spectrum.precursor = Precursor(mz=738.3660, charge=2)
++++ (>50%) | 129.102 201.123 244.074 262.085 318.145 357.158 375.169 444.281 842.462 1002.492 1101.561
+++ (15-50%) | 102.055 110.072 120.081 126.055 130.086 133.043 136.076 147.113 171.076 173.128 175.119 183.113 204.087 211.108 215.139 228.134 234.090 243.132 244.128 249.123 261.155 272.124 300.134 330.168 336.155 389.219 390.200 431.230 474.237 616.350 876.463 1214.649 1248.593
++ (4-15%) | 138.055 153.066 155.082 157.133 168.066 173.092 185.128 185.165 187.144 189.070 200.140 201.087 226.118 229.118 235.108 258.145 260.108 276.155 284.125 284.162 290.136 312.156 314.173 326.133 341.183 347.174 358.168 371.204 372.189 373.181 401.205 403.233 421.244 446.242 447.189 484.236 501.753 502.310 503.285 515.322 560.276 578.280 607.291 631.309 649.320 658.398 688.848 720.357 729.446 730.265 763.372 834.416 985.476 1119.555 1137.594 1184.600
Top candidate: C(cam)TIVC(cam)PETAPTVK (confident)
Modified residues: carbamidomethylation on C1 and carbamidomethylation on C5
Mass error: +1.0 ppm
Backbone bonds with an ion: 7 of 12
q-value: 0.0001
Source protein: Threonine dehydratase (GL50803_0012108, A8BFR5)
Protein positions: 590-602
Taxon: Giardia intestinalis
Peak assignments: 842.462 is y8; 357.158 is b3-H2O; 375.169 is b3; 1002.492 is y9; 262.085 is b2; 129.102 is y1-H2O; 444.281 is y4; 244.074 is b2-H2O; 1101.561 is y10; 147.113 is y1; 133.043 is a1; 234.090 is a2; 102.055 is Imm-E; 474.237 is b4; 130.086 is y1-NH3; 1214.649 is y11; 515.322 is y5; 446.242 is a4; 347.174 is a3; 501.753 is y9(2+)

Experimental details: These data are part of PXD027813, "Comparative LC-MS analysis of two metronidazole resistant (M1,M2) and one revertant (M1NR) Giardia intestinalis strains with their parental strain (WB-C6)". The sample was taken from Giardia lamblia ATCC 50803. The sample: material: trophozoite cells; medium: TYI-S-33; strain: WB-C6; genotype: parental, metronidazole sensitive. Peptides were produced with trypsin as the protease. Spectra from Q Exactive Plus, fragmentation method HCD.